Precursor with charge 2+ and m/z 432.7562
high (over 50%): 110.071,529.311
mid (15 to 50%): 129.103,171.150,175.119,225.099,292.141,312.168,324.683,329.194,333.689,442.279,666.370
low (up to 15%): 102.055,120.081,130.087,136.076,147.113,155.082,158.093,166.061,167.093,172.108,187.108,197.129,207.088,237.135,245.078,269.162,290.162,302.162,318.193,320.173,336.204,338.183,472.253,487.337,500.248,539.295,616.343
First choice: VVHSIPGR
Confidence: 99%
Mods: none
Chemical formula: C38H65N13O10
Monoisotopic mass: 863.4977 Da
Mass error: +0.1 ppm
Matched intensity: 72%
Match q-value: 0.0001
Protein: Uncharacterized protein (HMPREF0397_1122, D5RD37)
Location: 18-25
Order not shown by the fragments: P6-G7
Interpreted peaks:
Imm-H	110.071
int(PG)	155.082
y_1-NH3	158.093
a_2	171.150
y_1	175.119
int(HS-H2O)	207.088
int(HS)	225.099
int(VH)	237.135
y_3-NH3	312.168
b_3-H2O	318.193
int(HSI-H2O)	320.173
y_6-H2O++	324.683
y_3	329.194
y_6++	333.689
b_3	336.204
int(HSI)	338.183
y_4	442.279
y_5	529.311
y_6	666.370

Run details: Source species: Fusobacterium nucleatum subsp. nucleatum ATCC 23726. The digest was prepared with trypsin. The peptide ions were fragmented by HCD; the mass spectrometer was Orbitrap Fusion.